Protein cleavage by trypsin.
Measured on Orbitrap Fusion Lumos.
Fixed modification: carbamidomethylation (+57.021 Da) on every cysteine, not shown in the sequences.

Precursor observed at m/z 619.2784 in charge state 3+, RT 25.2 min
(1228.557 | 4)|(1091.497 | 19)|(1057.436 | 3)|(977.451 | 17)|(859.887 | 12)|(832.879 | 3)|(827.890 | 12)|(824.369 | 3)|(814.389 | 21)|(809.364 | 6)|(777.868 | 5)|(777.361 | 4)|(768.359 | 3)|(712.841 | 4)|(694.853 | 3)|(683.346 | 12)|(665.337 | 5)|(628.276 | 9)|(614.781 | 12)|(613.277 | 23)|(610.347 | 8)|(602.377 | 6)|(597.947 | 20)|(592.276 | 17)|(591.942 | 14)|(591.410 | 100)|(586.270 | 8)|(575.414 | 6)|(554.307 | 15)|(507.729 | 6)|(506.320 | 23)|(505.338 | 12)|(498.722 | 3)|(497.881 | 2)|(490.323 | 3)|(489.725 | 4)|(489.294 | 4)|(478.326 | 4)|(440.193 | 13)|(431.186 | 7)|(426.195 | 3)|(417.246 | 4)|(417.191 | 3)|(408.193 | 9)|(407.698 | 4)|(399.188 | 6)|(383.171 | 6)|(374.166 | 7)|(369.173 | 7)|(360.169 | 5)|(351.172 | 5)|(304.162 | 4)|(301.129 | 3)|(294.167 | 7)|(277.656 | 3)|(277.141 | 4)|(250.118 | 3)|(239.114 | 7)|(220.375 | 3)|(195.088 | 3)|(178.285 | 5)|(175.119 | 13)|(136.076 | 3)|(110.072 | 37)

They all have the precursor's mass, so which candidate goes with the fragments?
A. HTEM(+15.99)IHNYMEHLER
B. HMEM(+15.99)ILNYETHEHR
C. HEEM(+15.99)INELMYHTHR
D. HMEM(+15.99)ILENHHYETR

Choice A, HTEM(+15.99)IHNYMEHLER.

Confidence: 0.99
Labelled peaks: 175.119 is y1; 304.162 is y2; 417.246 is y3; 554.307 is y4; 277.656 is y4++; 683.346 is y5; 814.389 is y6; 407.698 is y6++; 977.451 is y7; 1091.497 is y8; 1228.557 is y9; 614.781 is y9++; 809.364 is y12++; 859.887 is y13++; 239.114 is b2; 628.276 is b5; 383.171 is b6++; 440.193 is b7++; 665.337 is y5-H2O; 399.188 is y6-NH3++; 777.361 is y12-CH4SO++; 827.890 is y13-CH4SO++; 374.166 is b6-H2O++; 431.186 is b7-H2O++; 597.947 is precursor-CH4SO+++; 613.277 is precursor-H2O+++; 110.072 is imm(H); 136.076 is imm(Y); 777.868 is y12-CH4SO++ isotope